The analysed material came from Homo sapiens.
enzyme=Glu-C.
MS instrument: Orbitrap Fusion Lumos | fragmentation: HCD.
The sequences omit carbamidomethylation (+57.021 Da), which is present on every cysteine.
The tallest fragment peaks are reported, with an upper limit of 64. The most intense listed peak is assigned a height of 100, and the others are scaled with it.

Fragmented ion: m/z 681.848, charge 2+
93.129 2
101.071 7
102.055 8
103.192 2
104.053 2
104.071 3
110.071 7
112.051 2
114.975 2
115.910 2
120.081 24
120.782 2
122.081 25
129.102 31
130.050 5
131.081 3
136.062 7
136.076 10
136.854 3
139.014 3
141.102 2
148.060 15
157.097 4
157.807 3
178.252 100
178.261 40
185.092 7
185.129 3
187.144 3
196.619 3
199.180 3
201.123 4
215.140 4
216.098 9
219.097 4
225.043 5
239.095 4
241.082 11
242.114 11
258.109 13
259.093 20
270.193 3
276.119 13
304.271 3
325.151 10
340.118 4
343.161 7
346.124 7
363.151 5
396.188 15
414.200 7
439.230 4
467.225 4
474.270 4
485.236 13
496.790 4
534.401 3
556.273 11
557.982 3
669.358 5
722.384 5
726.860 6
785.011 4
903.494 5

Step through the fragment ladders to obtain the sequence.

The precursor ion at m/z 681.848 carries charge 2+, so its neutral mass is 1361.681 Da.

y series, read from the C-terminus, beginning at water plus a proton (19.018):
y1 148.060: +129.042 = E
y2 276.119: +128.059 = Q
y3 363.151: +87.032 = S
From the final y ion to the full peptide (MH+): 999.54 = a stretch that the mass alone does not identify

b ladder, starting at 1.007 for a proton, read from the N-terminus:
b2 185.092: +184.085 = a gap, perhaps P + S
b3 242.114: +57.022 = G
b4 343.161: +101.047 = T
b5 414.200: +71.039 = A
b6 485.236: +71.036 = A
b7 556.273: +71.037 = A
b8 669.358: +113.085 = L/I

Joining the ladders at b 669.358 and y 363.151: 331.19 = a stretch that the mass alone does not identify

Putting the steps together: [184.085 Da]GTAAAL[331.19 Da]SQE. This is not a full sequence. Mass does not tell L from I, so L stands for either.

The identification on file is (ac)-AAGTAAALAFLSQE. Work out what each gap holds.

184.085 Da is (ac)-AA, whose residues add up to 184.085.
331.19 Da is AFL, whose residues add up to 331.190.
Calculated mass 1361.683 Da; observed 1361.681 Da.

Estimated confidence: 99%
Peaks accounted for:
148.060  y1
276.119  y2
363.151  y3
185.092  b2
242.114  b3
343.161  b4
414.200  b5
485.236  b6
556.273  b7
669.358  b8
130.050  y1-H2O
258.109  y2-H2O
259.093  y2-NH3
346.124  y3-NH3
325.151  b4-H2O
396.188  b5-H2O
467.225  b6-H2O
722.384  b9-H2O
157.097  a2
101.071  Q immonium
102.055  E immonium
120.081  F immonium